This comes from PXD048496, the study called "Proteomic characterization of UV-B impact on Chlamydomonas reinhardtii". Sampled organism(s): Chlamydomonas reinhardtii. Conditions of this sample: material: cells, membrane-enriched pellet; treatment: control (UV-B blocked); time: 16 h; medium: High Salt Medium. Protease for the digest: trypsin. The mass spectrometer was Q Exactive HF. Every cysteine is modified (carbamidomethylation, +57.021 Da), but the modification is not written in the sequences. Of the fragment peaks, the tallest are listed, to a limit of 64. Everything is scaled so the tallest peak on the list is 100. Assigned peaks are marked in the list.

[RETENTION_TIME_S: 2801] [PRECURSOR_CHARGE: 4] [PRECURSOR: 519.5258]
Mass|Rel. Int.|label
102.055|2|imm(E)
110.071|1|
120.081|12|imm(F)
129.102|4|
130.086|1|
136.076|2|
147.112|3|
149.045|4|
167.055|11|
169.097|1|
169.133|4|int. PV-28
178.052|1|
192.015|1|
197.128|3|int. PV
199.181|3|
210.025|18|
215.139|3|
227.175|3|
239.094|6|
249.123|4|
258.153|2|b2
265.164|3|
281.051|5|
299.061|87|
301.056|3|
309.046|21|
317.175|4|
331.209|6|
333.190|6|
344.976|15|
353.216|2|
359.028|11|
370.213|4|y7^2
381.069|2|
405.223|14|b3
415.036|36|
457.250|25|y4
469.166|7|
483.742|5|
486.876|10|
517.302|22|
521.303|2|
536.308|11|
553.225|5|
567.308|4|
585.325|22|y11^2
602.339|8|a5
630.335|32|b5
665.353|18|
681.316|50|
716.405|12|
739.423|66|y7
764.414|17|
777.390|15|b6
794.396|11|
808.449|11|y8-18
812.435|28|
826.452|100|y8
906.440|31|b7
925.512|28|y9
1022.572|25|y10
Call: TRFPQFEFPVSPGKPGQR (near certain)
Calculated mass: 2074.0748 Da
Precursor error: -0.4 ppm
Explained intensity: 46%
Backbone bonds with an ion: 10 of 17
Neutral mass: 2074.074 Da
Order not fixed by the main ion series: T1-R2, P4-Q5, P12-K14, P15-R18